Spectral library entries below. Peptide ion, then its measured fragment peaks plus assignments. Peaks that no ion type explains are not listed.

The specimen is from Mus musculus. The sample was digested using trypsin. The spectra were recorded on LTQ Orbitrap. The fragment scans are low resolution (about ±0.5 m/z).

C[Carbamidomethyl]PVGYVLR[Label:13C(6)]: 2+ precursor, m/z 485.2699
- 357.1 | 0.22 "b(3)+"
- 358.2 | 0.02 "b(3)+ isotope"
- 393.2 | 0.12 "y(3)+"
- 405.3 | 0.05 "y(7)++"
- 414.1 | 0.03 "b(4)+"
- 476.3 | 1.00 "p-H2O++"
- 556.3 | 0.06 "y(4)+"
- 557.5 | 0.03 "y(4)+ isotope"
- 559.1 | 0.02 "b(5)-H2O+"
- 613.3 | 0.33 "y(5)+"
- 614.3 | 0.03 "y(5)+ isotope"
- 712.4 | 0.19 "y(6)+"
- 713.4 | 0.04 "y(6)+ isotope"
Confidence: 0.99

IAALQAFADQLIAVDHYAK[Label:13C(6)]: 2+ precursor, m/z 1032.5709
- 524.2 | 0.36 "y(4)+"
- 621.2 | 0.17 "y(5)-H2O+"
- 639.2 | 0.77 "y(5)+"
- 640.3 | 0.10 "y(5)+ isotope"
- 715.3 | 0.12 "b(7)+"
- 738.3 | 0.34 "y(6)+"
- 791.3 | 0.17 "y(7)-H2O+"
- 809.3 | 1.00 "y(7)+"
- 810.4 | 0.22 "y(7)+ isotope"
- 901.4 | 0.30 "b(9)+"
- 902.5 | 0.08 "b(9)+ isotope"
- 904.8 | 0.15 "y(16)++"
- 922.5 | 0.32 "y(8)+"
- 923.4 | 0.10 "y(8)+ isotope"
- 940.6 | 0.23 "y(17)++"
- 1142.4 | 0.36 "b(11)+"
- 1145.6 | 0.17 "y(10)-H2O+"
- 1163.5 | 0.29 "y(10)+"
- 1164.5 | 0.09 "y(10)+ isotope"
- 1237.6 | 0.10 "b(12)-H2O+"
- 1238.8 | 0.09 "b(12)-H2O+ isotope"
- 1260.5 | 0.09 "y(11)-H2O+"
- 1278.5 | 0.58 "y(11)+"
- 1326.6 | 0.21 "b(13)+"
- 1327.5 | 0.08 "b(13)+ isotope"
- 1349.6 | 0.60 "y(12)+"
- 1350.6 | 0.26 "y(12)+ isotope"
- 1478.6 | 0.11 "y(13)-H2O+"
- 1496.8 | 0.39 "y(13)+"
- 1497.7 | 0.22 "y(13)+ isotope"
- 1567.7 | 0.38 "y(14)+"
- 1568.8 | 0.22 "y(14)+ isotope"
- 1677.8 | 0.23 "b(16)+"
- 1695.7 | 0.09 "y(15)+"
Confidence: 0.99

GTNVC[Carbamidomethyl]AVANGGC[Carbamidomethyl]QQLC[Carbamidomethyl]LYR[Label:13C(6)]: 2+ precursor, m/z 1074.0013
- 457.1 | 0.10 "y(3)+"
- 586.2 | 0.06 "b(6)-NH3+"
- 617.2 | 0.50 "y(4)+"
- 684.2 | 0.15 "b(7)-H2O+"
- 685.1 | 0.16 "b(7)-NH3+"
- 702.2 | 0.09 "b(7)+"
- 730.3 | 0.32 "y(5)+"
- 755.2 | 0.14 "b(8)-H2O+"
- 773.3 | 0.11 "b(8)+"
- 858.4 | 0.14 "y(6)+"
- 870.3 | 0.10 "b(9)-NH3+"
- 887.3 | 0.15 "b(9)+"
- 927.4 | 0.11 "b(10)-NH3+"
- 928.5 | 0.06 "b(10)-NH3+ isotope"
- 937.9 | 0.09 "y(16)++"
- 944.4 | 0.09 "b(10)+"
- 983.4 | 0.05 "b(11)-H2O+"
- 986.3 | 0.15 "y(7)+"
- 1146.4 | 0.10 "y(8)+"
- 1203.3 | 0.23 "y(9)+"
- 1260.3 | 0.57 "y(10)+"
- 1261.3 | 0.09 "y(10)+ isotope"
- 1374.6 | 0.63 "y(11)+"
- 1375.6 | 0.07 "y(11)+ isotope"
- 1428.5 | 0.14 "y(12)-NH3+"
- 1445.4 | 1.00 "y(12)+"
- 1446.4 | 0.14 "y(12)+ isotope"
- 1512.6 | 0.13 "b(15)-H2O+"
- 1513.4 | 0.12 "b(15)-H2O+ isotope"
- 1530.4 | 0.18 "b(15)+"
- 1544.4 | 0.16 "y(13)+"
- 1545.5 | 0.07 "y(13)+ isotope"
- 1615.6 | 0.09 "y(14)+"
- 1690.4 | 0.10 "b(16)+"
- 1775.5 | 0.11 "y(15)+"
- 1948.7 | 0.06 "b(18)-H2O+"
- 1949.5 | 0.17 "b(18)-NH3+"
- 1966.5 | 0.10 "b(18)+"
- 1967.6 | 0.12 "b(18)+ isotope"
Confidence: 0.99

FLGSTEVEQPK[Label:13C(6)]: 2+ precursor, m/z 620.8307
- 233.2 | 0.09 "a(2)+ or y(2)-NH3+"
- 250.2 | 0.07 "y(2)+"
- 261.2 | 0.11 "b(2)+"
- 506.2 | 0.06 "b(5)+"
- 507.4 | 0.11 "y(4)+"
- 606.4 | 0.12 "y(5)+"
- 611.6 | 0.45 "p-H2O++"
- 735.4 | 0.11 "y(6)+"
- 836.5 | 0.19 "y(7)+"
- 845.3 | 0.03 "b(8)-H2O+"
- 863.3 | 0.13 "b(8)+"
- 923.5 | 0.04 "y(8)+"
- 980.4 | 1.00 "y(9)+"
- 981.6 | 0.12 "y(9)+ isotope"
- 991.3 | 0.12 "b(9)+"
Confidence: 0.99